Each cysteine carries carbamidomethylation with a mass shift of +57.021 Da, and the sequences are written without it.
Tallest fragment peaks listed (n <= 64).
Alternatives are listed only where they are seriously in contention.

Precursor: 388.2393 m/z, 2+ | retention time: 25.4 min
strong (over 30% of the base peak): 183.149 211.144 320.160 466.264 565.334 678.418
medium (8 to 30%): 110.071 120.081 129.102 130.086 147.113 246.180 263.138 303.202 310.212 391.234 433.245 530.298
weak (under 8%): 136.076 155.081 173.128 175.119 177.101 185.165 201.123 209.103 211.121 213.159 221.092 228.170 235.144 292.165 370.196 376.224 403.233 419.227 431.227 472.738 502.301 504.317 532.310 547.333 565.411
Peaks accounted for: 147.11 = y1, 246.18 = y2, 303.20 = y3, 466.26 = y4, 565.33 = y5, 678.42 = y6, 211.14 = b2, 310.21 = b3, 530.30 = b5, 129.10 = y1-H2O, 130.09 = y1-NH3, 228.17 = y2-H2O, 183.15 = a2, 502.30 = a5, 185.17 = IV-CO internal, 213.16 = IV internal, 221.09 = YG internal, 235.14 = VY-CO internal, 263.14 = VY internal, 320.16 = VYG internal, 376.22 = IVY internal, 419.23 = VYGV internal, 433.25 = IVYG internal, 136.08 = imm Y
Peptide matches:
* PIVYGVK: 99%
Mods: none | Chemical formula: C38H62N8O9 | Mass error: +0.1 ppm | Share of listed intensity explained: 90% | Specificity: one end was not made by the enzyme | Order taken from the database: none

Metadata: Conditions of this sample: run type: standard; material: synthetic tryptic peptide pool. Acquisition details: instrument Orbitrap Fusion ETD, fragmentation HCD. Material: synthetic peptides.